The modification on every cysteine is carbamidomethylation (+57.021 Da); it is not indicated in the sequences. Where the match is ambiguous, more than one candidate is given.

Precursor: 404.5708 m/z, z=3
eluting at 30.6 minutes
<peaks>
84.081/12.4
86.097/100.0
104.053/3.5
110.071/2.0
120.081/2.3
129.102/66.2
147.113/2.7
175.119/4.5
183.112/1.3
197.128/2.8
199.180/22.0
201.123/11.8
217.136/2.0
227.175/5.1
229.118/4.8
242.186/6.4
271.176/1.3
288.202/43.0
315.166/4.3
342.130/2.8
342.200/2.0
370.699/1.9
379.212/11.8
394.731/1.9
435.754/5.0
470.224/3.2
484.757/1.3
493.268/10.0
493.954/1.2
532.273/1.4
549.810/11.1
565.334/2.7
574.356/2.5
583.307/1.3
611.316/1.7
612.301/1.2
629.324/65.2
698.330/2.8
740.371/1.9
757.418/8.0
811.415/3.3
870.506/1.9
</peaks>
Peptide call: ILDIKPEDLR (confidence 0.99)
PTMs: none
Elemental formula: C54H94N14O17
Explained intensity: 77%
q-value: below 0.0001
Neutral mass: 1210.691 Da
Order taken from the database: E7-D8
Interpreted peaks:
m/z 84.081: imm(K-NH3)
m/z 86.097: imm(L/I)
m/z 175.119: y1
m/z 199.180: a2
m/z 201.123: int. LD-CO
m/z 227.175: b2
m/z 229.118: int. LD
m/z 242.186: int. IK
m/z 271.176: y2-NH3
m/z 288.202: y2
m/z 315.166: y5^2+
m/z 342.130: int. PED
m/z 342.200: b3
m/z 370.699: y6-NH3^2+
m/z 379.212: y6^2+
m/z 435.754: y7^2+
m/z 470.224: int. KPED
m/z 484.757: y8-NH3^2+
m/z 493.268: y8^2+
m/z 532.273: y4
m/z 549.810: y9^2+
m/z 611.316: y5-H2O
m/z 612.301: y5-NH3
m/z 629.324: y5
m/z 757.418: y6
m/z 870.506: y7

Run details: In terms of species, the sample is from Nezara viridula. Sample details: material: salivary glands; sex and stage: mature female; extract: soluble protein extract, trypsin digest. Proteins were subjected to digestion with trypsin. Which instrument? Q Exactive Plus.